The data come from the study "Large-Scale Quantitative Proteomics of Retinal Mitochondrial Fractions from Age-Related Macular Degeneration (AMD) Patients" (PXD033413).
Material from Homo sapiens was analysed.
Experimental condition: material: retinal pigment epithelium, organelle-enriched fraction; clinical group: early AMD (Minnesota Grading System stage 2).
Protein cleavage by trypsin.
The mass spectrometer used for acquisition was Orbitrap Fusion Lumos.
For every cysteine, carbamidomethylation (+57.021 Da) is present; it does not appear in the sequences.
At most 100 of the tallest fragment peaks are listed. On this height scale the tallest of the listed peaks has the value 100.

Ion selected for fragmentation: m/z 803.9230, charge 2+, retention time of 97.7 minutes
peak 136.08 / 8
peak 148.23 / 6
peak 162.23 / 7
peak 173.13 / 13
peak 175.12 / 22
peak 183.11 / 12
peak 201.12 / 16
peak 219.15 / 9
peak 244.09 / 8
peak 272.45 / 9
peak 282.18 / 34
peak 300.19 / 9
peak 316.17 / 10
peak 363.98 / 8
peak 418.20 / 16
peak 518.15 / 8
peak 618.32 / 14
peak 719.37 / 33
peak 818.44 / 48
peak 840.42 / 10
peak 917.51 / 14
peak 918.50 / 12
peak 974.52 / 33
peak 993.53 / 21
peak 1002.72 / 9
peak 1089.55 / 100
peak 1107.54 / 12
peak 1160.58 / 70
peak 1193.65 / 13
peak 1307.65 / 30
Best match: LSVFAN[+0.9840]GVVTSIQDR, probability 99%
Molecular formula: C70H115N19O24; Calculated monoisotopic mass: 1605.8362 Da; Precursor error: -3.0 ppm; Share of listed intensity explained: 77%; Cleavages seen: 11 of 14; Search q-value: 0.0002; Protein's organism: Homo sapiens
Peak annotations:
ion	m/z
a2	173.13
y1	175.12
b2-H2O	183.11
b2	201.12
internal QD	244.09
b3-H2O	282.18
b3	300.19
y3	418.20
y5	618.32
y6	719.37
y7	818.44
y8	917.51
y9	974.52
y10	1089.55
y11	1160.58
y12	1307.65